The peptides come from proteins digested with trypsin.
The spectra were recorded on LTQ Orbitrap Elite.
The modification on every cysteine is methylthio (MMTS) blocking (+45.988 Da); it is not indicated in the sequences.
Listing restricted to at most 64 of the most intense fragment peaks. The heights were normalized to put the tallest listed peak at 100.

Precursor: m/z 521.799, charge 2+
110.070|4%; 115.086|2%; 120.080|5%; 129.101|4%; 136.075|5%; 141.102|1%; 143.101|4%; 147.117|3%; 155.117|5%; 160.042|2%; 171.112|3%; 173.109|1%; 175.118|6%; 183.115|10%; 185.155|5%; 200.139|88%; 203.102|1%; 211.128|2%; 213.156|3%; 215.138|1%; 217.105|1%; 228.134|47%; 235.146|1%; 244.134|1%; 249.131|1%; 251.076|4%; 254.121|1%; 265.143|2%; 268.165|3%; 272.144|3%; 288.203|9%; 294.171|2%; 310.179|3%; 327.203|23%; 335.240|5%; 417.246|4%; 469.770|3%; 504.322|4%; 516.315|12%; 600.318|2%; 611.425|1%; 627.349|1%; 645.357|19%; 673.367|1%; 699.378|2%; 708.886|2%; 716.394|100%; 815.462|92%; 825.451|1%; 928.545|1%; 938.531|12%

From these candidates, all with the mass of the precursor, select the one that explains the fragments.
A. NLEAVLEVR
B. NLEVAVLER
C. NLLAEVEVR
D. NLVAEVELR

D
The matched b and y ions number 5 for A, 6 for B, 4 for C and 10 for D.

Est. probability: 99%
Labelled peaks: {"171.11": "int. VA", "175.12": "y1", "200.14": "a2", "228.13": "b2", "288.20": "y2", "310.18": "b3-NH3", "327.20": "b3", "417.25": "y3", "516.32": "y4", "627.35": "y5-H2O", "645.36": "y5", "716.39": "y6", "815.46": "y7", "928.55": "y8"}